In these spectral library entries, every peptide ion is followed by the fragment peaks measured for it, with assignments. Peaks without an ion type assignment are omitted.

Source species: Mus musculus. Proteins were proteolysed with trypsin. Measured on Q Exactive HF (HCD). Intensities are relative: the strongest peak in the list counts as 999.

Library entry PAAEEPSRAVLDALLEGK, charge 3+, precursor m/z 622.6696
102.055 104 Imm-E
129.102 491 y1-H2O
130.086 238 y1-NH3
141.102 908 a2
143.118 65 internal AV-CO
147.113 550 y1
167.081 57 internal PS-H2O
169.097 799 b2
171.113 306 internal AV
173.093 75 internal AE-CO
185.092 97 internal PS
186.124 145 y2-H2O
187.072 59 internal DA
201.087 99 internal AE
201.123 122 internal LD-CO
204.134 814 y2
215.138 73 internal LE-CO
229.120 61 internal LD
240.135 265 b3
243.134 86 internal LE
300.156 101 internal LDA
315.166 321 y3-H2O
333.176 301 y3
351.166 57 b4-H2O
369.175 167 b4
446.261 226 y4
455.223 62 b9++
470.225 59 a5
498.220 113 b5
504.755 99 b10++
559.346 65 y5
618.815 236 b12++
630.377 210 y6
654.334 273 b13++
684.897 432 y13++
749.417 258 y14++
813.939 283 y15++
840.951 62 y16-NH3++
849.456 922 y16++
875.965 58 y17-H2O++
884.974 999 y17++
1307.664 59 b13
Estimated confidence: 99%